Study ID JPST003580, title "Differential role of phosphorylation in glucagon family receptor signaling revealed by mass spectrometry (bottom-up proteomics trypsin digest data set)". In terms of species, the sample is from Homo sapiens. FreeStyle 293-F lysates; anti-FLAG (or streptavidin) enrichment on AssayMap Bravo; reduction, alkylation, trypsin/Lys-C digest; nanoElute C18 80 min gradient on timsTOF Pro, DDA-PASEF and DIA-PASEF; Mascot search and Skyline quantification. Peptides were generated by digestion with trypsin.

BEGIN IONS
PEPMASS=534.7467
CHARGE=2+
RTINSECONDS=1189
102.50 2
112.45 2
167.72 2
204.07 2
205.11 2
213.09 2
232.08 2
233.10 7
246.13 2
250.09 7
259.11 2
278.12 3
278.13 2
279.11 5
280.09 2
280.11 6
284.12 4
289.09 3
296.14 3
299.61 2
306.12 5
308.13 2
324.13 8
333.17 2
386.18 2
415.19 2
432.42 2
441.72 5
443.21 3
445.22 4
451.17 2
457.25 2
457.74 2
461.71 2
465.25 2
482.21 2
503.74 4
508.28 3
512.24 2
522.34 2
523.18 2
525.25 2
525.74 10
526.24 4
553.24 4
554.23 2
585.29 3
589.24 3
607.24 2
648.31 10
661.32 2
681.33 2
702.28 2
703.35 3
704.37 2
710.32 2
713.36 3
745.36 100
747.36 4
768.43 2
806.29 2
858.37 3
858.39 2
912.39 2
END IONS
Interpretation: [Carbamidomethyl]-EHPDAWTR
Confidence: 70%
Alternatives: E[Carbamidomethyl]HPDAWTR, probability 15%
Localization is not certain.
Protein: Exportin-1 (XPO1, O14980) | Location: 55-62 | Organism: Homo sapiens
Peak identities, assuming the first: internal PD = 213.09; internal PDA = 284.12; a2 = 296.14; b2-H2O = 306.12; b2 = 324.13; y7++ = 441.72; y3-NH3 = 445.22; p-H2O++ = 525.74; p-NH3++ = 526.24; b5-H2O = 589.24; b5 = 607.24; y5 = 648.31; y6 = 745.36